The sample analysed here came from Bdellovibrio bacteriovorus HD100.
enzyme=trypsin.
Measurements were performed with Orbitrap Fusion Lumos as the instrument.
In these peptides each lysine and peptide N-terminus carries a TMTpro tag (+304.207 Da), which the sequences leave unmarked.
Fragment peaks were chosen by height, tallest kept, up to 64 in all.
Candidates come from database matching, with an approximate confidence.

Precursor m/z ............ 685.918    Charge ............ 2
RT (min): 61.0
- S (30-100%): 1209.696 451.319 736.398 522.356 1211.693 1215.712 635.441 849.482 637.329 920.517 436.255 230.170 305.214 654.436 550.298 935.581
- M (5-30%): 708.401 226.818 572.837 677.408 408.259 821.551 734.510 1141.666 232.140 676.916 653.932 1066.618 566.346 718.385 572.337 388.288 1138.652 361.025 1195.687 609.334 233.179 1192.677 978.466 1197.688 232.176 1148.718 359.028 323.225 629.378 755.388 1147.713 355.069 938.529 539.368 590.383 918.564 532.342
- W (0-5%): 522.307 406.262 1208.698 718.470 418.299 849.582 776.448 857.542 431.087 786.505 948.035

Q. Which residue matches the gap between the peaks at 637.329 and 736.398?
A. Gap of 99.069 observed, consistent with residue mass 99.068 for valine (V).

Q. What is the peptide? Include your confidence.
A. MNSVLAK, probability 99%

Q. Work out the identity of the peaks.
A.
451.319,y1
522.356,y2
635.441,y3
734.510,y4
935.581,y6
436.255,b1
550.298,b2
637.329,b3
736.398,b4
849.482,b5
920.517,b6
918.564,y6-NH3
718.385,b4-H2O
408.259,a1
522.307,a2
609.334,a3
708.401,a4
676.916,prec-H2O(2+)
677.408,prec-NH3(2+)
305.214,cleaved tag

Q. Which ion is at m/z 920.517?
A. The peak at m/z 920.517 comes from b6, that is, the first 6 residues (MNSVLA), charge 1+.

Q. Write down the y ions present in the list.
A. y1, y2, y3, y4 and y6.

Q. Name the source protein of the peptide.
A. Uncharacterized protein (Bd0874, Q6MPI0), residues 145 to 151.

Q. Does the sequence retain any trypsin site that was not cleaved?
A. Missed cleavages: none.